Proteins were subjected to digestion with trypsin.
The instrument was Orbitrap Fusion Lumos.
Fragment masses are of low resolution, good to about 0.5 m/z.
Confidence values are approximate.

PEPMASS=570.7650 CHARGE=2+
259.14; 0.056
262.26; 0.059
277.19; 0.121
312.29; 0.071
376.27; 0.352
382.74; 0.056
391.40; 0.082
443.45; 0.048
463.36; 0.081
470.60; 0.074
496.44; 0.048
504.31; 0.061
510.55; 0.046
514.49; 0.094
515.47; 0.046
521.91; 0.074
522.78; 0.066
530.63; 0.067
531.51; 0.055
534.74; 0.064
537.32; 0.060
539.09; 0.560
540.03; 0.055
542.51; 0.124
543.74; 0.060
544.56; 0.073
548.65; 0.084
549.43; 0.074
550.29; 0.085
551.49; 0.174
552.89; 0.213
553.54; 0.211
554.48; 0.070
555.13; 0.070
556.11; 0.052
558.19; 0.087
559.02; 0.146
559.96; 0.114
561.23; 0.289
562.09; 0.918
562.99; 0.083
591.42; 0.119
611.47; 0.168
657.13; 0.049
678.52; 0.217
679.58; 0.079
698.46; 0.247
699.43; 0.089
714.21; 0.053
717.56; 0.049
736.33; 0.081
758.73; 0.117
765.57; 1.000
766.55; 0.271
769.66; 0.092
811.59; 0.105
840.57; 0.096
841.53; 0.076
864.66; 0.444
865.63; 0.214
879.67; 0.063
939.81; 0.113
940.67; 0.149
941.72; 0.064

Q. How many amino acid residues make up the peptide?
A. Length: 10 residues.

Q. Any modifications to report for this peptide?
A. Yes. Modification entry: oxidation on M1.

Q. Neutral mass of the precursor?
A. 1139.515 Da [(m/z − 1.00728) × 2].

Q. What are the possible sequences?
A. M[Oxidation]EVSSSLESR
Probability correct: 99%

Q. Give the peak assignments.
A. b2-H2O at 259.14; y2 at 262.26; b2 at 277.19; b3 at 376.27; y3 at 391.40; b4 at 463.36; y4 at 504.31; b5 at 550.29; prec-H2O++ at 562.09; y5 at 591.42; y6 at 678.52; y6 isotope at 679.58; y7 at 765.57; y7 isotope at 766.55; y8 at 864.66; y8 isotope at 865.63

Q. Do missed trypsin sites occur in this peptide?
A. None were missed.

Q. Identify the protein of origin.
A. Hydroxymethylglutaryl-CoA synthase (SELMODRAFT_228892, D8SHR5), residues 385 to 394; the same sequence is also encoded elsewhere (other genes: 1).